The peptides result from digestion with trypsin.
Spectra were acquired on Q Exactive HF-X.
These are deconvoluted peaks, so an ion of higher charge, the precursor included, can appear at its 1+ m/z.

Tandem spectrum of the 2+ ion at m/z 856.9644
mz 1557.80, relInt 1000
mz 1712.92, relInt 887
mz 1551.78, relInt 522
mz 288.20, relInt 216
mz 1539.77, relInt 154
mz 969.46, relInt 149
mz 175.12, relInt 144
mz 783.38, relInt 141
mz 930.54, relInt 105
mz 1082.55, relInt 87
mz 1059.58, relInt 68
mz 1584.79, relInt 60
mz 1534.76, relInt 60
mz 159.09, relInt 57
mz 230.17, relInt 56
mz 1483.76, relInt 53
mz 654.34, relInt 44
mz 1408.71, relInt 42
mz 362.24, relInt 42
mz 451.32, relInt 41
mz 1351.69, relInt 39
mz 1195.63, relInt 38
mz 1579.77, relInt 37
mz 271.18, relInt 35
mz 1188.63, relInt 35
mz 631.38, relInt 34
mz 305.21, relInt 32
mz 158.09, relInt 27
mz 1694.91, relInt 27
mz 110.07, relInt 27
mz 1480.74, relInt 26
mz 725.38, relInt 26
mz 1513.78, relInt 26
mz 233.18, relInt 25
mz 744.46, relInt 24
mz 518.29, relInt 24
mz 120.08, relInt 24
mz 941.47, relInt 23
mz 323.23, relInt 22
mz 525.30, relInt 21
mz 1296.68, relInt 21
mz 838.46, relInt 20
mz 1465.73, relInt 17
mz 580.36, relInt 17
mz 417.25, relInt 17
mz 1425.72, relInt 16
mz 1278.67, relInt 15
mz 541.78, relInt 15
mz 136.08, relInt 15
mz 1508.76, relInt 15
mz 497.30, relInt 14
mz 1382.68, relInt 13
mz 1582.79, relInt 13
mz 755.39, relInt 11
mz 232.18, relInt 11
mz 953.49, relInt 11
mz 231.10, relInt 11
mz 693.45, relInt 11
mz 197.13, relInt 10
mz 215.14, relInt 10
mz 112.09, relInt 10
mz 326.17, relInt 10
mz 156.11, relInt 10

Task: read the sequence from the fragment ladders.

The precursor at m/z 856.9644, charge 2+, has a neutral mass of 1711.914 Da.

y ladder, read from the C-terminal end, beginning with water plus a proton (19.018):
y1 175.12: +156.10 = R
y2 288.20: +113.08 = L/I
y3 417.25: +129.05 = E
y4 518.29: +101.04 = T
y5 631.38: +113.09 = L/I
y6 744.46: +113.08 = L/I
y7 930.54: +186.08 = W
y8 1059.58: +129.04 = E
y9 1188.63: +129.05 = E
y10 1351.69: +163.06 = Y
Difference between MH+ and the last y ion: 361.23 = G with the terminal +304.21

Take a proton (1.007) as the start and read the b series from the N-terminus:
b1 362.24: +361.23 = G with the terminal +304.21
b2 525.30: +163.06 = Y
b3 654.34: +129.04 = E
b4 783.38: +129.04 = E
b5 969.46: +186.08 = W
b6 1082.55: +113.09 = L/I
b7 1195.63: +113.08 = L/I
b8 1296.68: +101.05 = T
b9 1425.72: +129.04 = E
Beyond the last b ion, up to the whole peptide (MH+, less water): 269.19 = a mass that would fit L/I + R

Result: (tmtpro)-GYEEWLLTEIR, 1711.911 Da (calculated). The steps do not tell L from I, so the letters chosen there are not shown by the ladders.

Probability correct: 99%
Annotation:
112.09: immonium R-NH3
136.08: immonium Y
158.09: y1-NH3
159.09: immonium W
175.12: y1
271.18: y2-NH3
288.20: y2
305.21: intact tag
362.24: b1
417.25: y3
497.30: a2
518.29: y4
525.30: b2
631.38: y5
654.34: b3
744.46: y6
755.39: a4
783.38: b4
930.54: y7
941.47: a5
969.46: b5
1059.58: y8
1082.55: b6
1188.63: y9
1195.63: b7
1278.67: b8-H2O
1296.68: b8
1351.69: y10
1425.72: b9
1712.92: parent